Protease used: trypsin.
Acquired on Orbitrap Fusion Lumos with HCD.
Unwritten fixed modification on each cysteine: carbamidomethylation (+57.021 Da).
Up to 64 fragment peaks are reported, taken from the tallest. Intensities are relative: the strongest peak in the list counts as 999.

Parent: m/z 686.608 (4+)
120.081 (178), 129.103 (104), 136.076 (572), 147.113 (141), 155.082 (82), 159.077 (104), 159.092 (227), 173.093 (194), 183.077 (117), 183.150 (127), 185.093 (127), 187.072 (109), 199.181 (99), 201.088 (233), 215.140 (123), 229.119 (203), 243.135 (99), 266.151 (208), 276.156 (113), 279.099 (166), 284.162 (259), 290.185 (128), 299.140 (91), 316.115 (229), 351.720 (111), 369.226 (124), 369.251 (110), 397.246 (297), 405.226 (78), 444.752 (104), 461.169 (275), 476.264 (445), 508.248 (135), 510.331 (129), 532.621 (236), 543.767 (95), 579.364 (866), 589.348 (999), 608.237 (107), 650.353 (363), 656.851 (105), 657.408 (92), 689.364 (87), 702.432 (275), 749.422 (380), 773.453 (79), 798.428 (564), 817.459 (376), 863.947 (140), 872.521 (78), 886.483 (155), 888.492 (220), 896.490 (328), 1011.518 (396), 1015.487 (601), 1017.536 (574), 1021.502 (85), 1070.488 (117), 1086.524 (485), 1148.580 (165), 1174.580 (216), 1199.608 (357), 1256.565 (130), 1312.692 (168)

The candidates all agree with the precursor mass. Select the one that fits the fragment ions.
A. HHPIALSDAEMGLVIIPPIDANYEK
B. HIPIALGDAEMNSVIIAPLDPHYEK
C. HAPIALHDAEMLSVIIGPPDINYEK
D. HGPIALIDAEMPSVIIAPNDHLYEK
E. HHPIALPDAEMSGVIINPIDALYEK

D = HGPIALIDAEMPSVIIAPNDHLYEK.

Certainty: 99%
Annotation: b6 = 589.348 | y8 = 1015.487 | b10 = 1017.536 | immonium Y = 136.076 | y14^2 = 798.428 | y9 = 1086.524 | b5 = 476.264 | b8 = 817.459 | y10 = 1199.608 | internal-PSVI = 397.246 | b7 = 702.432 | internal-PSV = 284.162 | y14^3 = 532.621 | internal-AE = 201.088 | internal-DAE = 316.115 | b9 = 888.492 | internal-PSV-H2O = 266.151 | internal-ID = 229.119 | internal-AE-CO = 173.093 | y11 = 1312.692 | b11 = 1148.580 | y1 = 147.113 | y15^2 = 863.947 | y8^2 = 508.248 | internal-PSVII = 510.331 | internal-PS = 185.093 | internal-AE-H2O = 183.077 | y2 = 276.156 | b7^2 = 351.720 | internal-DA = 187.072 | y11^2 = 656.851 | y1-H2O = 129.103 | internal-DA-CO = 159.077 | b9^2 = 444.752 | y9^2 = 543.767 | y5 = 689.364 | y18^2 = 1021.502 | internal-GP = 155.082 | b4 = 405.226